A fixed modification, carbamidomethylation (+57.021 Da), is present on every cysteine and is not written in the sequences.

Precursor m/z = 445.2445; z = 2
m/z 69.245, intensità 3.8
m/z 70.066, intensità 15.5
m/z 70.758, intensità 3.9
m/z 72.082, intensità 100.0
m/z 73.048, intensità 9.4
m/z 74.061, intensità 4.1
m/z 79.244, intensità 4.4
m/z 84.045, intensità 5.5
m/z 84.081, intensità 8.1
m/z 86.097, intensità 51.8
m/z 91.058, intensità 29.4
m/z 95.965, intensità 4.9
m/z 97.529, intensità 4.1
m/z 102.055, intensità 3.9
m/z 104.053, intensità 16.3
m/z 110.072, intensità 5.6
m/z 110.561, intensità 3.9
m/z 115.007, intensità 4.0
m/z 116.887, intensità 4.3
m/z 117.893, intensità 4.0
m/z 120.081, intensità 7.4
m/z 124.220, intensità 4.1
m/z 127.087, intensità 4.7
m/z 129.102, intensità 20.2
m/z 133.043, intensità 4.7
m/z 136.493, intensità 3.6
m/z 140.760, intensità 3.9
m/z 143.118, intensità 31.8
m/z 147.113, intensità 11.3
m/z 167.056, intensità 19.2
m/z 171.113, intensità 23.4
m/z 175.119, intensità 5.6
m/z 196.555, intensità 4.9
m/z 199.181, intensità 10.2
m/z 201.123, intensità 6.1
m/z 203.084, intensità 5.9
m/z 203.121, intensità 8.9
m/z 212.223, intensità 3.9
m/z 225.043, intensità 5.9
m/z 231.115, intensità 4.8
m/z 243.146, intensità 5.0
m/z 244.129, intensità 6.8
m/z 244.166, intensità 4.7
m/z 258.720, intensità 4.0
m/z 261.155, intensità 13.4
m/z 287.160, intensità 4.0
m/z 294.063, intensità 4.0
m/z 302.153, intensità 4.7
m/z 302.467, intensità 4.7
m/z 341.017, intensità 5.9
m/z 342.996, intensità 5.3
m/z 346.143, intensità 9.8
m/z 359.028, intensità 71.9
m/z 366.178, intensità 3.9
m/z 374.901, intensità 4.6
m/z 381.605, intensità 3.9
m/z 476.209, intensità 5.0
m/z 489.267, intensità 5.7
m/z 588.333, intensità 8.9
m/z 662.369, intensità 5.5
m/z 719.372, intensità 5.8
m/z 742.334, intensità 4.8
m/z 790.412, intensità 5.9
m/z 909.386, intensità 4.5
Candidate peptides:
1. VAMVDLNK - 99%
Mods: none
Monoisotopic mass: 888.4739 Da
Error: +0.6 ppm
Share of listed intensity explained: 51%
Cleavages seen: 6 of 7
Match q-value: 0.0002
Neutral mass: 888.474 Da
Stretches of unproven order: D5-L6
Fragment ions: 147.113 y1, 261.155 y2, 489.267 y4, 588.333 y5, 719.372 y6, 790.412 y7, 171.113 b2, 302.153 b3, 129.102 y1-18, 243.146 y2-18, 244.129 y2-17, 143.118 a2, 203.084 AM internal, 203.121 MV-28 internal, 231.115 MV internal, 346.143 MVD internal, 72.082 V immonium, 84.081 K-17 immonium, 86.097 L/I immonium, 104.053 M immonium

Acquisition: Organism: Sparus aurata. Recorded for this sample: material: liver; trial: net handling; time: 45 days. The peptides result from digestion with trypsin. Spectra from Q Exactive.